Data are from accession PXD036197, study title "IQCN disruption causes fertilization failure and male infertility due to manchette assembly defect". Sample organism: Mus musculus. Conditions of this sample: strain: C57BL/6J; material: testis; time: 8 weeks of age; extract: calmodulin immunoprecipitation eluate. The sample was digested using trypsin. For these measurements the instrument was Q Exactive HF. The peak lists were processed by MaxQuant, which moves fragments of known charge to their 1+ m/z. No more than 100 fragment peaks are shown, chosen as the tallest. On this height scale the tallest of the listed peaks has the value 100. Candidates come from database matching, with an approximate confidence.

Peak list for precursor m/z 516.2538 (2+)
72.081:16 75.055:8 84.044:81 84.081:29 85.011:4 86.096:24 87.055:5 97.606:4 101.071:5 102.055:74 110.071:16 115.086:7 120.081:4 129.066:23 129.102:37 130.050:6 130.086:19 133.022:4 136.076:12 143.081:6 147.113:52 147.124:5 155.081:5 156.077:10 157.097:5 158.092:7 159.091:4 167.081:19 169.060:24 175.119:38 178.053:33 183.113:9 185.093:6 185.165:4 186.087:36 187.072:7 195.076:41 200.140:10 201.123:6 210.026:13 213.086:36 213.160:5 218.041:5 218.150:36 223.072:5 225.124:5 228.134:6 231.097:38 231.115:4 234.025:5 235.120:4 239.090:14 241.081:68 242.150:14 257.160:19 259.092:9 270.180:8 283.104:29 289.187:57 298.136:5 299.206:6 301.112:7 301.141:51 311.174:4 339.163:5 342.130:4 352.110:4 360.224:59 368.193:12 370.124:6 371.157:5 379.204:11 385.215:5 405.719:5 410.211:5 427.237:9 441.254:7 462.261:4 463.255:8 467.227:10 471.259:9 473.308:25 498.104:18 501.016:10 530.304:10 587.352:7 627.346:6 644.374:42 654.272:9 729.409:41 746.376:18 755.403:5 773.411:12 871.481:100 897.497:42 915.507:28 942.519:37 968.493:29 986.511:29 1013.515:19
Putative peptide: EEEGNLAAAK (0.99)
Mods: none
Formula: C42H70N12O18
Monoisotopic mass: 1030.4931 Da
Source protein: Cingulin (Cgn, P59242)
Residues: 774-783
Species: Mus musculus
Marked peaks:
147.11  y1
218.15  y2
289.19  y3
360.22  y4
473.31  y5
587.35  y6
644.37  y7
773.41  y8
259.09  b2
129.10  y1-H2O
130.09  y1-NH3
200.14  y2-H2O
201.12  y2-NH3
627.35  y7-NH3
755.40  y8-H2O
241.08  b2-H2O
370.12  b3-H2O
654.27  b6-H2O
102.06  a1
231.10  a2
283.10  int. EGN-H2O
301.11  int. EGN
84.04  Imm-E-H2O
84.08  Imm-K-NH3
86.10  Imm-L/I
87.06  Imm-N